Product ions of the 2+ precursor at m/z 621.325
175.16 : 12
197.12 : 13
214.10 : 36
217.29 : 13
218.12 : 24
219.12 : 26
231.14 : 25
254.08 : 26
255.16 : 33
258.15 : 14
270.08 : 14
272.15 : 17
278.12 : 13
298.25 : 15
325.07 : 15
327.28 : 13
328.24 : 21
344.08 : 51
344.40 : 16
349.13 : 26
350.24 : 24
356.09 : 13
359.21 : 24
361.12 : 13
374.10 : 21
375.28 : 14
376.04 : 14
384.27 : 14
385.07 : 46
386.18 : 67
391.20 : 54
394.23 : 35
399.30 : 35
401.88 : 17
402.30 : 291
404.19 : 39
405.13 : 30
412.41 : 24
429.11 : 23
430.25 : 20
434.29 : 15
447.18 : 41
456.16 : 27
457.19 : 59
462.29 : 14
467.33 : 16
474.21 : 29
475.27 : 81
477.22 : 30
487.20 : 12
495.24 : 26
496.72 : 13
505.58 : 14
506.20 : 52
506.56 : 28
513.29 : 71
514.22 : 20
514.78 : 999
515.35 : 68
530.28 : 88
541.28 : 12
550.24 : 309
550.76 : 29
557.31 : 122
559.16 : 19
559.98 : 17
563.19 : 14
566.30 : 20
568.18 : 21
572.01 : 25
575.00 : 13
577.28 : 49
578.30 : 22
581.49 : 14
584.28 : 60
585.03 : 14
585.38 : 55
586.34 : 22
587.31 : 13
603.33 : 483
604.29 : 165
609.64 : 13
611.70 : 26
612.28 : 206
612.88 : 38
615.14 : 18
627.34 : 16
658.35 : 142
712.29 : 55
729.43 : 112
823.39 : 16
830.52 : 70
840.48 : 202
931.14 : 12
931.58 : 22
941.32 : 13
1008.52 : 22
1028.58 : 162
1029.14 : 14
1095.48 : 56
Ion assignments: y10 2+ (514.78), y11 2+ (550.24), y4 (402.30), prec-H2O 2+ (612.28), b9 (840.48), y10 (1028.58), y6 (658.35), y7 (729.43), y5 (530.28), y8 (830.52), b7 (584.28), b12 (1095.48), b3 (214.10), b5-H2O (394.23), b6-H2O (495.24), y9 (931.58), b11 (1008.52), b7-H2O (566.30)
Leading candidate: AAAPTTAQQPASK
ID confidence: 0.99
Modifications: none
Monoisotopic mass: 1240.6412 Da
Share of listed intensity explained: 51%
Bonds covered: 10 of 12
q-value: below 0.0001
Protein: Ribosomal L1 domain-containing protein 1 (AB1Y20_014217, A0AB34IFL0)
Position in protein: 65-77
Measured neutral mass: 1240.635 Da
Stretches of unproven order: P10-A11

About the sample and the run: Sample origin: Prymnesium parvum. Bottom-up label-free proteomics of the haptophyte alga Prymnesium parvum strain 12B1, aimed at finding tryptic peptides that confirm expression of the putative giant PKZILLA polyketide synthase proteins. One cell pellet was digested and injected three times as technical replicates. Recorded for this sample: strain: 12B1; material: lyophilized cell pellet; extract: tryptic peptides (urea/SDS lysate). Proteolysis: trypsin. Fragmentation was carried out by CID, with Orbitrap Fusion as the instrument. Fragments were measured at unit resolution, so match them within 0.5 m/z.